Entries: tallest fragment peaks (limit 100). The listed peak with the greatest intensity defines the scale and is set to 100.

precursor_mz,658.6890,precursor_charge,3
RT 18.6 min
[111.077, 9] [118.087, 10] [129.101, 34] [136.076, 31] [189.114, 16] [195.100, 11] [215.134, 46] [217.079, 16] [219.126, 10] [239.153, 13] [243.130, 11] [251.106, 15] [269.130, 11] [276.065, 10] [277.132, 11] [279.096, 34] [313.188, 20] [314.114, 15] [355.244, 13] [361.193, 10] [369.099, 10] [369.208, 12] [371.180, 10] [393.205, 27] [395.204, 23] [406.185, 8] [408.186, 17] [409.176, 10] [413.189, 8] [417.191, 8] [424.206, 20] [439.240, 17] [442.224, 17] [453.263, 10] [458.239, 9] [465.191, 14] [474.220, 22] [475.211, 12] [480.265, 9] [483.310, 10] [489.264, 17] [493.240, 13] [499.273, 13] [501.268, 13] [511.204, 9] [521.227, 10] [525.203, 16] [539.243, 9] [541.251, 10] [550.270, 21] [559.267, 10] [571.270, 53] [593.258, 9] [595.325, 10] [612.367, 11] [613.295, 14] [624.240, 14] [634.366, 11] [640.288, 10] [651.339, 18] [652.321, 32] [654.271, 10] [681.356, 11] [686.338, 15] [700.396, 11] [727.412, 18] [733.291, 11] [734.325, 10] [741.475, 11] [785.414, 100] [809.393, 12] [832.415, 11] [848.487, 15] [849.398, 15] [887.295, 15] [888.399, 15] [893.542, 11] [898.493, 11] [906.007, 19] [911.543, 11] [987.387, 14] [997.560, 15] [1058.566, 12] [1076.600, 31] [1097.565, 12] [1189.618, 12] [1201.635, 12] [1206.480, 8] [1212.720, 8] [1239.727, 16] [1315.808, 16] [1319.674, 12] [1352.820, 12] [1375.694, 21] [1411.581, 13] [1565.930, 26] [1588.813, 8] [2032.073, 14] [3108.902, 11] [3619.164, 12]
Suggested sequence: YDEILQSKVLPSKEEPV
Assignment confidence: 0.99
Molecular formula: C89H144N20O30
Theoretical neutral mass: 1973.0357 Da
Cleavages seen: 10 of 16
Protein: SLAM family member 5 (CD84, Q9UIB8)
Protein positions: 296-312
Neutral mass: 1973.045 Da
Matched peaks:
m/z 785.414: y7
m/z 571.270: int PSKEE
m/z 215.134: y2
m/z 279.096: b2
m/z 1076.600: b9
m/z 136.076: immonium Y
m/z 393.205: y7²⁺
m/z 474.220: int SKEE
m/z 313.188: int PSK
m/z 906.007: y16²⁺
m/z 727.412: y13²⁺
m/z 489.264: b8²⁺
m/z 997.560: y9
m/z 848.487: y15²⁺
m/z 849.398: b7
m/z 251.106: a2
m/z 499.273: y9²⁺
m/z 1189.618: b10
m/z 1058.566: b9-H2O
m/z 898.493: y8
m/z 521.227: b4
m/z 118.087: y1
m/z 595.325: b10²⁺
m/z 1212.720: y11

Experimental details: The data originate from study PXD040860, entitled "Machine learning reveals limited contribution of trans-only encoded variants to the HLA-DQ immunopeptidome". Organism: Homo sapiens. Sample conditions: run type: fraction series; strain: IHW09013; material: HLA-homozygous B lymphoblastoid cells; medium: RPMI with 15% fetal bovine serum and sodium pyruvate; extract: HLA-DQ-bound peptides (SPVL3 antibody affinity eluate); fraction: RP-HPLC fraction 20. Data were acquired on peptides that had not been treated with a protease. Instrument = TripleTOF 5600.